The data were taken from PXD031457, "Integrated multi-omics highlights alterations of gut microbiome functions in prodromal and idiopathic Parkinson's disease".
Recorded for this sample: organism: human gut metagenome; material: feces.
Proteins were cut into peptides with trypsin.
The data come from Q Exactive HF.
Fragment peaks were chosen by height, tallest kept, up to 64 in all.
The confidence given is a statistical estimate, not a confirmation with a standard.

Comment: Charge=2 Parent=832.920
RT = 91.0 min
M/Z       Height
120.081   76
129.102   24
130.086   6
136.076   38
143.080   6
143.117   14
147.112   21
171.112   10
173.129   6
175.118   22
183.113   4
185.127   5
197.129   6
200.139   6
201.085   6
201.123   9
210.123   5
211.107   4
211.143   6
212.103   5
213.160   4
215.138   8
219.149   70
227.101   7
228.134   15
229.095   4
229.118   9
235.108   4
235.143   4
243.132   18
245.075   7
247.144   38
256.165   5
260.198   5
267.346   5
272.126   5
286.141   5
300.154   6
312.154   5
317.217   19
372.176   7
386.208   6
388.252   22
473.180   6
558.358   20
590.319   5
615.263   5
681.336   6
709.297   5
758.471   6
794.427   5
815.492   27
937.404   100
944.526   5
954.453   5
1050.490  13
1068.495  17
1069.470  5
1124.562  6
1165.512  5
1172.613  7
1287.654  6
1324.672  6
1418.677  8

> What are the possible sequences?
FVMDNNEGSLGLAGLK (0.99)

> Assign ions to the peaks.
120.081 immonium F, 129.102 y1-H2O, 130.086 y1-NH3, 143.117 internal-LG-CO, 147.112 y1, 171.112 internal-LG, 173.129 internal-SL-CO, 183.113 internal-SL-H2O, 185.127 internal-LA, 201.123 internal-SL, 219.149 a2, 229.095 internal-NN, 247.144 b2, 260.198 y2, 317.217 y3, 388.252 y4, 558.358 y6, 758.471 y8, 815.492 y9, 944.526 y10, 1172.613 y12, 1287.654 y13, 1418.677 y14

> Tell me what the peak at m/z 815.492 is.
For m/z 815.492, the assignment is y9: the last 9 residues (GSLGLAGLK), charge 1+.